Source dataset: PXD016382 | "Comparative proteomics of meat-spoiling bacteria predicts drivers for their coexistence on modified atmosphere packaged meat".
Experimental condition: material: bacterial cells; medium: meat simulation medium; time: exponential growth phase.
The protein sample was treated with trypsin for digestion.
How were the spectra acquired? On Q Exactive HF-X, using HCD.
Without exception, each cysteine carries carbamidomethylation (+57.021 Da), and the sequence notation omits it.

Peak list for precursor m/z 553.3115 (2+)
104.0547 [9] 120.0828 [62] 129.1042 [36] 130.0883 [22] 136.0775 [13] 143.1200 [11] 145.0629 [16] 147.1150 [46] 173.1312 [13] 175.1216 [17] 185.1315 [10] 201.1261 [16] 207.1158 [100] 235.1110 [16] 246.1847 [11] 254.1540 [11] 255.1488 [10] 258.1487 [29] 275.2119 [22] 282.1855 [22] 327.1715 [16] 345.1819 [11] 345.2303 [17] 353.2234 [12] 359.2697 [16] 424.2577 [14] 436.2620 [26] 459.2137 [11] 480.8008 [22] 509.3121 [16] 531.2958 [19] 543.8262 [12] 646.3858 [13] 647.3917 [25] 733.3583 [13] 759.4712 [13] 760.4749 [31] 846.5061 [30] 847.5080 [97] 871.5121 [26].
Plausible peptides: {"SFNNNAVLVK": 0.90}
PTMs: none
Calculated monoisotopic mass: 1104.5928 Da
Error: +14.2 ppm
Bonds covered: 4 of 9
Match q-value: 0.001
Assignments: 147.12 (y(1)) | 246.18 (y(2)) | 359.27 (y(3)) | 871.51 (y(8)) | 436.26 (y(8)^2+) | 235.11 (b(2)) | 129.10 (y(1)-H2O) | 130.09 (y(1)-NH3) | 207.12 (a(2)) | 120.08 (immonium F)